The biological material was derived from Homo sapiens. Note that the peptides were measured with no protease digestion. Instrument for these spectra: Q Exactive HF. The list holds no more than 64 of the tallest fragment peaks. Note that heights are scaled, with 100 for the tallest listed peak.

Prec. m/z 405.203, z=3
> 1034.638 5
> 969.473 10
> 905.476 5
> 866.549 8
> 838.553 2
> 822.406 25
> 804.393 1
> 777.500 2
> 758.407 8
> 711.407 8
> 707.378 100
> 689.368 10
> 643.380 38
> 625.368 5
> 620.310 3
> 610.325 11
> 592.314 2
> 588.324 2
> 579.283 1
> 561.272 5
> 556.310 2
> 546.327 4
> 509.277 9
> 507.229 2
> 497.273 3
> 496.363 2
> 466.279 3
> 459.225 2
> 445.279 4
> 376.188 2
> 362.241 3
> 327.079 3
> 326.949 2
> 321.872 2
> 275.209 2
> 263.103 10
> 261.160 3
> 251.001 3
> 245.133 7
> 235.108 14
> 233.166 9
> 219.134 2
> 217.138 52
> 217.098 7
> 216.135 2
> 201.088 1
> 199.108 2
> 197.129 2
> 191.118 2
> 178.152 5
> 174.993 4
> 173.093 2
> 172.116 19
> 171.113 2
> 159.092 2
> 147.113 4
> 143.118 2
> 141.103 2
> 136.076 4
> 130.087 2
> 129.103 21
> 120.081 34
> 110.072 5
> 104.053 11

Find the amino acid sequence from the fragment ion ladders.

A neutral mass of 1212.587 Da follows from the precursor at m/z 405.203 with charge 3+.

The y ladder begins at 19.018 (water plus a proton) and is read from the C-terminus:
y1 147.113: +128.095 = K
y2 275.209: +128.096 = K
y3 362.241: +87.032 = S
y4 509.277: +147.036 = M(+15.99)
y5 610.325: +101.048 = T
y6 707.378: +97.053 = P
y7 822.406: +115.028 = D
y8 969.473: +147.067 = F
Delta mass, final y ion to intact peptide (MH+): 244.12 = a mass that would fit F + P, or L/I + M

b series, read from the N-terminus, beginning at a proton (1.007):
b2 245.133: +244.126 = a mass that would fit F + P, or L/I + M
b4 507.229: +262.096 = a mass that would fit D + F, or M + M

Combined: [244.126]FDPTM[Oxidation]SKK. These steps give only the mass of each gap.

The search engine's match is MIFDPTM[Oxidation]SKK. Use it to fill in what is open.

MI weighs 244.125, for the gap of 244.126.
The peptide's calculated mass is 1212.588 Da.

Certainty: 99%
Annotated peaks:
ion	m/z
y1	147.11
y2	275.21
y3	362.24
y4	509.28
y5	610.33
y6	707.38
y7	822.41
y8	969.47
b2	245.13
b4	507.23
y1-H2O	129.10
y1-NH3	130.09
y4-CH4SO	445.28
y5-CH4SO	546.33
y5-H2O	592.31
y6-CH4SO	643.38
y6-H2O	689.37
y7-CH4SO	758.41
y7-H2O	804.39
y8-CH4SO	905.48
a2	217.14
internal PT-CO	171.11
internal PT	199.11
internal SK	216.14
internal IF-CO	233.17
internal FD-CO	235.11
internal IF	261.16
internal FD	263.10
internal IFD	376.19
internal PTM[Oxidation]SK	561.27
immonium M	104.05
immonium F	120.08